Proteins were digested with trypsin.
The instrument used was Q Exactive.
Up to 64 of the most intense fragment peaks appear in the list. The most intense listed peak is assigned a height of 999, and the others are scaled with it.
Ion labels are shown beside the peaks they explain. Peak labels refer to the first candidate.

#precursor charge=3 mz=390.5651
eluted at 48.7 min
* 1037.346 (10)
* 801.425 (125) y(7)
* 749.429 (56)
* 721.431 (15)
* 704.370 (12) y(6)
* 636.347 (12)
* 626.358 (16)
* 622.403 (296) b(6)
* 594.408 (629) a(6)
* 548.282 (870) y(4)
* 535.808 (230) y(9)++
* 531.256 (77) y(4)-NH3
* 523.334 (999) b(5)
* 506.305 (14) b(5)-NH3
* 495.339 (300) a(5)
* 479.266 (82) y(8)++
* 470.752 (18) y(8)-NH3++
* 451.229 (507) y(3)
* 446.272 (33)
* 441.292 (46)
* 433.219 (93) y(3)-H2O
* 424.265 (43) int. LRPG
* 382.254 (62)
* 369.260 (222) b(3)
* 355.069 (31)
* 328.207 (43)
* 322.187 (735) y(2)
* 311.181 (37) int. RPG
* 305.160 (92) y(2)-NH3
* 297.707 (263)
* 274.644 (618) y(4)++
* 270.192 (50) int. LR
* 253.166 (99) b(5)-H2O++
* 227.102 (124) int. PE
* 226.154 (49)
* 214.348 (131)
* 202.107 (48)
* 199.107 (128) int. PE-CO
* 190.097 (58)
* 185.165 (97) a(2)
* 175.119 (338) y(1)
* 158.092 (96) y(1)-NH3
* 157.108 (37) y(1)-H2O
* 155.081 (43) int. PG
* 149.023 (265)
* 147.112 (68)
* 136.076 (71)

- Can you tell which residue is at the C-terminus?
  Arginine (R)

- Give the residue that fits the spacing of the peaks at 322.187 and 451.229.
  The step is 129.042; glutamate (E) has residue mass 129.043 and matches it.

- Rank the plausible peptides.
  VLRPGVPEFR
Match confidence: very strong

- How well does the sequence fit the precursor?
  Calc. m/z 390.5645, error +1.5 ppm.

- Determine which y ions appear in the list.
  y1, y2, y3, y4, y6, y7, y8 and y9.

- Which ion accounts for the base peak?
  The peak at m/z 523.334 belongs to b(5), i.e. the first 5 residues (VLRPG), charge 1+.

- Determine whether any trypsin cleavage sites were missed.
  Count: 0.